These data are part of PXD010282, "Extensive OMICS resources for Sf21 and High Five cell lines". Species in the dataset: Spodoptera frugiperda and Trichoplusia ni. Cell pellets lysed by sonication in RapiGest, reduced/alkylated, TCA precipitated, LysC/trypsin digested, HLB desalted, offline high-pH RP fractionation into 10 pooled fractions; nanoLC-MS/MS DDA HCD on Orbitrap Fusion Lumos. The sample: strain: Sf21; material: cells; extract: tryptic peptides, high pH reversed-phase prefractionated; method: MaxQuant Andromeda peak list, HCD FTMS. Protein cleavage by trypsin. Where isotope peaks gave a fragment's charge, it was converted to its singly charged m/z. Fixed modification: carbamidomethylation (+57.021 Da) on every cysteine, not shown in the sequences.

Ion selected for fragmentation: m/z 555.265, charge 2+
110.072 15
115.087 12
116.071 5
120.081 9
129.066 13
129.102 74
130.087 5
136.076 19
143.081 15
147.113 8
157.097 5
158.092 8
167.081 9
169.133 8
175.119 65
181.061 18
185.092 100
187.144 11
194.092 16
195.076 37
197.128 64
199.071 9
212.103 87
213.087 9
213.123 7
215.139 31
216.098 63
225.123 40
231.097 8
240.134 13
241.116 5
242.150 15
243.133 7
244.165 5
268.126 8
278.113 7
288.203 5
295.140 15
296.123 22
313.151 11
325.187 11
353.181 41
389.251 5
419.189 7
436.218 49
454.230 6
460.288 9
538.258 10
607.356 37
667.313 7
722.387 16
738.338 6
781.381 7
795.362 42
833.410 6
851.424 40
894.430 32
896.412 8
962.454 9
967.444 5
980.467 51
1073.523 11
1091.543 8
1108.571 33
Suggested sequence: SQVGAETFDR
Assignment confidence: 0.99
Modifications: none | Monoisotopic mass: 1108.5149 Da | Explained intensity: 18% | Precursor neutral mass: 1108.515 Da | Order taken from the database: S1-Q2, A5-E6, T7-D9
Assigned peaks: 175.119: y1; 216.098: b2; 795.362: y7; 894.430: y8; 538.258: y4; 120.081: immonium F; 199.071: b2-NH3; 158.092: y1-NH3; 738.338: y6